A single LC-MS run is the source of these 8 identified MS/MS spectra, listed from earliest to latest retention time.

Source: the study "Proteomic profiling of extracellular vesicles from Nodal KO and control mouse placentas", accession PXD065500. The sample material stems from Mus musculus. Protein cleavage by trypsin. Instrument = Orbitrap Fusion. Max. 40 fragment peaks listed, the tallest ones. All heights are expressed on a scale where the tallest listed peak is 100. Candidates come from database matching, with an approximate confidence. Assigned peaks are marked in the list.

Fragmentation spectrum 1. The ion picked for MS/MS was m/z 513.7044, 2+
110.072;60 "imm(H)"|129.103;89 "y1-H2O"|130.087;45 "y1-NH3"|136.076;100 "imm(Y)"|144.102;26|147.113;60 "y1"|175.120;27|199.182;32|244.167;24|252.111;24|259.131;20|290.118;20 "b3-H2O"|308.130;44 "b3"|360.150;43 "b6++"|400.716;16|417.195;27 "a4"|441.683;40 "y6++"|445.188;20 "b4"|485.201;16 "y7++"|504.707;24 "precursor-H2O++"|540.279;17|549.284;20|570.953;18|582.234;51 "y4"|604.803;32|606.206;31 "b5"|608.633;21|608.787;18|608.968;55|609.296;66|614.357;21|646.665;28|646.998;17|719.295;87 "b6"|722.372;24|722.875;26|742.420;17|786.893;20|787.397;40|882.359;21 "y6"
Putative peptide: GSYHC[+58.0055]IC[+58.0055]K [90%]
Observed mass: 1025.394 Da

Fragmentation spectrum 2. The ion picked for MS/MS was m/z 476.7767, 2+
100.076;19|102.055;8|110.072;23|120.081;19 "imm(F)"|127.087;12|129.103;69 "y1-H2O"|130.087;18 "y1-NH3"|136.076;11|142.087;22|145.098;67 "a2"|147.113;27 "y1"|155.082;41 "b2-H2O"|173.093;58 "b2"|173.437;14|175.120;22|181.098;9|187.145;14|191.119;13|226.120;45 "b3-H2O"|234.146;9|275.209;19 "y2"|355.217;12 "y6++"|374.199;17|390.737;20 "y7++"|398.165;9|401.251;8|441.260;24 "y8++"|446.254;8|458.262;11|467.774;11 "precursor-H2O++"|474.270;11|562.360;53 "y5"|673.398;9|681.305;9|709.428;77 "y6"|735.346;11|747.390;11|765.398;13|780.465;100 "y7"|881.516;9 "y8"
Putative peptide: ATAFSSLKK [99%]
Chemical formula: C43H73N11O13
Matched intensity: 70%
Observed mass: 951.539 Da

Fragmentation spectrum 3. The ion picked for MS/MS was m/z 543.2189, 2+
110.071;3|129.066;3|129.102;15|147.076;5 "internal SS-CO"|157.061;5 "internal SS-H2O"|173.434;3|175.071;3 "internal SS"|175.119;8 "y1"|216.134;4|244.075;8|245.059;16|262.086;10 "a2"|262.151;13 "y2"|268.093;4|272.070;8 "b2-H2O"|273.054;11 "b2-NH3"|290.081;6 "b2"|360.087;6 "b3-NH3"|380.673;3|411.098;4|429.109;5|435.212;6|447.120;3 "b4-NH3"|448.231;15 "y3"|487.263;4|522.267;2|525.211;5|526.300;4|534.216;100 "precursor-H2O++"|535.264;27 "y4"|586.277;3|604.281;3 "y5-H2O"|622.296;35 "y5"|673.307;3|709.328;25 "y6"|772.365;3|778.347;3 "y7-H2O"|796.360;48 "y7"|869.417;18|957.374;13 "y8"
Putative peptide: QC[+58.0055]SSSSWSR [90%]
Observed mass: 1084.423 Da

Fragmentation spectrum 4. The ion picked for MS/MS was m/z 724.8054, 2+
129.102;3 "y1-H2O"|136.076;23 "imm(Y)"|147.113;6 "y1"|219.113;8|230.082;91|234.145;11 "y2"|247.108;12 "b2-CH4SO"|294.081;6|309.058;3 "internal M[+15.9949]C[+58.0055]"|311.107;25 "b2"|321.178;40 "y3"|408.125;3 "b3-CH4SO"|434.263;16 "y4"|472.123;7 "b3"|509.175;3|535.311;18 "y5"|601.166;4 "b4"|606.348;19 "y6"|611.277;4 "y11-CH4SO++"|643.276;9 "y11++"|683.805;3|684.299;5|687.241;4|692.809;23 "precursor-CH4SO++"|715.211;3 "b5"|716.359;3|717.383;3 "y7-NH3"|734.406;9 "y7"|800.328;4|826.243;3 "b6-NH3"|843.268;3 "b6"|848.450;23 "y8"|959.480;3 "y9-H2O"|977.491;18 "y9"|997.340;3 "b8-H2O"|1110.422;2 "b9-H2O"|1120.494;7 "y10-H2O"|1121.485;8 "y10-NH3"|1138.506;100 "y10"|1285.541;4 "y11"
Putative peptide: YM[+15.9949]C[+58.0055]ENQATISSK [90%]
Observed mass: 1447.596 Da

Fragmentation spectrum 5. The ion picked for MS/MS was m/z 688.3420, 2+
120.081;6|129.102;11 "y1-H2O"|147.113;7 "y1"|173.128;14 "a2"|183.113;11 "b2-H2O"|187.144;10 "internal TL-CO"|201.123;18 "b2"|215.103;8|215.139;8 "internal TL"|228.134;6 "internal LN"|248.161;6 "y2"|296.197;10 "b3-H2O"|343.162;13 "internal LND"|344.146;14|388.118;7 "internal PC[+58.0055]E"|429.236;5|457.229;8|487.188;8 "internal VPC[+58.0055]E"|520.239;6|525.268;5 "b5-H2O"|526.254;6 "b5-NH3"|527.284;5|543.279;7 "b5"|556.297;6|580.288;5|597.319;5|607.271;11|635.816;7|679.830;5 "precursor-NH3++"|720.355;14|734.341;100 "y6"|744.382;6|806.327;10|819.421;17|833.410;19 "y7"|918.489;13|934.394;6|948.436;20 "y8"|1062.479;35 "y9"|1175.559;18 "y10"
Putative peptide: VTLNDVPC[+58.0055]EVTK [90%]
Observed mass: 1374.669 Da
Probably mixed in: VDEIVVLSGDNSK, charge 2, m/z 687.86; its peaks: b2 215.103, b3 344.146, b4 457.229, y5 520.239, b5 556.297, y6 607.271, y7 720.355, y8 819.421, y9 918.489

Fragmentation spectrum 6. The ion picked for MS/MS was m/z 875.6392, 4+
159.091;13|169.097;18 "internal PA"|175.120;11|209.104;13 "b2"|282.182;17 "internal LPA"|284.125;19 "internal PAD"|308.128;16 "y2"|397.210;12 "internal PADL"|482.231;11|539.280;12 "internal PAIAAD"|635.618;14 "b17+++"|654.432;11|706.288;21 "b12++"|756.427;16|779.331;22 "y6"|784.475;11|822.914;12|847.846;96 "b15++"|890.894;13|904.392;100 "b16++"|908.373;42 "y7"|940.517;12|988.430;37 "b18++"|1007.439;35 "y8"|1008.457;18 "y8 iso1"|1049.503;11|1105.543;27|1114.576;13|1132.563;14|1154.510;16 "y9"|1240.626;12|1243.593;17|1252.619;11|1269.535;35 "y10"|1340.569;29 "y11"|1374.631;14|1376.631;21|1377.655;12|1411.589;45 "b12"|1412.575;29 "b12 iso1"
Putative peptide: AHC[+58.0055]LSEVEHDTMPADLPAIAADFVEDQEVC[+58.0055]K [90%]
Observed mass: 3498.528 Da

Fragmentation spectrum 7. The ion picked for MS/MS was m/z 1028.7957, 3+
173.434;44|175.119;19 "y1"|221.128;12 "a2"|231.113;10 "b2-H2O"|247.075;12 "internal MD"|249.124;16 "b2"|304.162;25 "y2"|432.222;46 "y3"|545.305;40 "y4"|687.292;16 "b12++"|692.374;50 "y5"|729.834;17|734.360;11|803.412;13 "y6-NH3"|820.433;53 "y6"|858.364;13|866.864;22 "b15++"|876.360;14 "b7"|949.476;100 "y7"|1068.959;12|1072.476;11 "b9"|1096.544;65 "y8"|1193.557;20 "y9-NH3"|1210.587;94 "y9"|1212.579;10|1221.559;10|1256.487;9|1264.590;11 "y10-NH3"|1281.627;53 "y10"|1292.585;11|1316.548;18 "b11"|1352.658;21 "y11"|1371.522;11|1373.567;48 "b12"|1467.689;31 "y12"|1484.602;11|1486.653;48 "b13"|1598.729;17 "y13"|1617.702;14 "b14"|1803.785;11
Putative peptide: FTLDC[+58.0055]THPVEDGIMDAANFEQFLQER [90%]
Observed mass: 3083.365 Da

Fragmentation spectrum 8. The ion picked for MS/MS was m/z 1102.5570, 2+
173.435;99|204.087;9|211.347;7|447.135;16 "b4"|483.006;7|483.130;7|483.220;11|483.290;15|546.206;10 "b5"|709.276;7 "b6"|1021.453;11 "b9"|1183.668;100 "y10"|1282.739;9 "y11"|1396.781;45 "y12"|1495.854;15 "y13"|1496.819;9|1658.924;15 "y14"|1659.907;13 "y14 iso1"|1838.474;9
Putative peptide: TDDDVYVNVPELVSELIQR [90%]
Chemical formula: C96H154N24O35
Matched intensity: 58%
Observed mass: 2203.099 Da